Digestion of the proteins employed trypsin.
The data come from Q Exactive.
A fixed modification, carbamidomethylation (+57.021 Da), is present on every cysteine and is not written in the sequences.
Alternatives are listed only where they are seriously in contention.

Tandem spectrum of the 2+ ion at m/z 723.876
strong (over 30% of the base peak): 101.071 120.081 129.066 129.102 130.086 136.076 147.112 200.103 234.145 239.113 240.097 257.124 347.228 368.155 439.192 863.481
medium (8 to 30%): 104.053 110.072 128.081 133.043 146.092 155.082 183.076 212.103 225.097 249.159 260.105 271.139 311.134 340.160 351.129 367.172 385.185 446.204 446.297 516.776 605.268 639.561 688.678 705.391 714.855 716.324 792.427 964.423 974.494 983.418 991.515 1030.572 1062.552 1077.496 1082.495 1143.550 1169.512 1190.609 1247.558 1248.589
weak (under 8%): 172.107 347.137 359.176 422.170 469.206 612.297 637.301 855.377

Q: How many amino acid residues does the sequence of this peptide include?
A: The peptide has 13 residues.

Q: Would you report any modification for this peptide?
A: No, there is none to report.

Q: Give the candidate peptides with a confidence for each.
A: QQQAQASMQVLSK
P(correct): 90%

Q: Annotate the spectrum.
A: a1 101.07; imm(M) 104.05; y1-H2O 129.10; y1-NH3 130.09; y1 147.11; internal-QA-CO 172.11; internal-QA 200.10; y2 234.15; b2-H2O 239.11; b2-NH3 240.10; b2 257.12; internal-MQ 260.11; internal-AQA 271.14; internal-SMQ 347.14; y3 347.23; internal-MQV 359.18; b3-H2O 367.17; b3-NH3 368.16; b3 385.19; b4-NH3 439.19; internal-SMQV 446.20; y4 446.30; b6-H2O 637.30; y6 705.39; precursor-H2O^2 714.86; y7 792.43; b8-H2O 855.38; y8 863.48; y9-NH3 974.49; b9-H2O 983.42; y9 991.52; y10 1062.55; b10-H2O 1082.50; y11 1190.61

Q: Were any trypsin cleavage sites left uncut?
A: Missed sites: 0.

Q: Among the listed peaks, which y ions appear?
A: y1, y2, y3, y4, y6, y7, y8, y9, y10 and y11.

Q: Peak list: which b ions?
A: b2 and b3.

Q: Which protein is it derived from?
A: Eukaryotic translation initiation factor 3 subunit D (MEDL_13177, A0A8S3QU21), residues 114 to 126 (shared; other genes: 1).